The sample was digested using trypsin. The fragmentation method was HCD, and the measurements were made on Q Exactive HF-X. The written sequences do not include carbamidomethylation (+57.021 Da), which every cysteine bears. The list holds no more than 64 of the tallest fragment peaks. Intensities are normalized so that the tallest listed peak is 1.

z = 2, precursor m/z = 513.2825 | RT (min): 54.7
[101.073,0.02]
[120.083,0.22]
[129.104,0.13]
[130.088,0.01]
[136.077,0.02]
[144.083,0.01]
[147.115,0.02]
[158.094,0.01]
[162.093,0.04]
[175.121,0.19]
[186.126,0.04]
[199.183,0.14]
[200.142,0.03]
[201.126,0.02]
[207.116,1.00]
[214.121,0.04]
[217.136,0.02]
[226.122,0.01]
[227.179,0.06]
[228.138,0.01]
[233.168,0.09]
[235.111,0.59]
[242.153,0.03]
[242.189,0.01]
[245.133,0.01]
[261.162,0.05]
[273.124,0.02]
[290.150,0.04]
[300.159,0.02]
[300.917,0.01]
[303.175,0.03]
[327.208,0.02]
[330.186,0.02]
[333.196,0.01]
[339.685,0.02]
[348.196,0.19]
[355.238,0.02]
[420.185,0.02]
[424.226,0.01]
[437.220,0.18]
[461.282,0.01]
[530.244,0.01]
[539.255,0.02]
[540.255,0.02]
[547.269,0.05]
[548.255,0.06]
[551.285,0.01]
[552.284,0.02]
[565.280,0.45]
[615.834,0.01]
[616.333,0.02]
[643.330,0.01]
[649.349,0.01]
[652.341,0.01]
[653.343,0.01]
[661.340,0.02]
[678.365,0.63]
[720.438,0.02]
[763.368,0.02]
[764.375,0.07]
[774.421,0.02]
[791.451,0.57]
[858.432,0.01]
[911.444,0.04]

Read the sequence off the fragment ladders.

Precursor (2+) at m/z 513.2825: neutral mass 1024.550 Da.

y ladder from the C-terminus, baseline water + proton = 19.018:
y1 175.121: +156.103 = R
y2 290.150: +115.029 = D
y3 437.220: +147.070 = F
y4 565.280: +128.060 = Q
y5 678.365: +113.085 = L/I
y6 791.451: +113.086 = L/I
From: last y ion; to: whole peptide (MH+); difference: 234.11 = a gap that could be A + Y, or F + S, or H + P

b series, read from the N-terminus, starting from a proton (1.007):
b2 235.111: +234.104 = a gap that could be A + Y, or F + S, or H + P
b3 348.196: +113.085 = L/I
b4 461.282: +113.086 = L/I

These singly charged ions give only part of the sequence: [234.104]LLQFDR. Leu and Ile weigh the same, so both are written L.

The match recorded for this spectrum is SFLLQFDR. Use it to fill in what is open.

234.104 = SF (calculated 234.100)
The whole peptide comes to 1024.534 Da, against 1024.550 measured.

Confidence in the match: confident, 99%
What each peak is: 101.073 imm Q, 120.083 imm F, 158.094 y1-NH3, 175.121 y1, 199.183 internal-LL-CO, 207.116 a2, 227.179 internal-LL, 233.168 internal-FL-CO, 235.111 b2, 242.153 internal-LQ, 261.162 internal-FL, 273.124 y2-NH3, 290.150 y2, 330.186 b3-H2O, 339.685 y5++, 348.196 b3, 355.238 internal-LLQ, 437.220 y3, 461.282 b4, 547.269 y4-H2O, 548.255 y4-NH3, 565.280 y4, 661.340 y5-NH3, 678.365 y5, 774.421 y6-NH3, 791.451 y6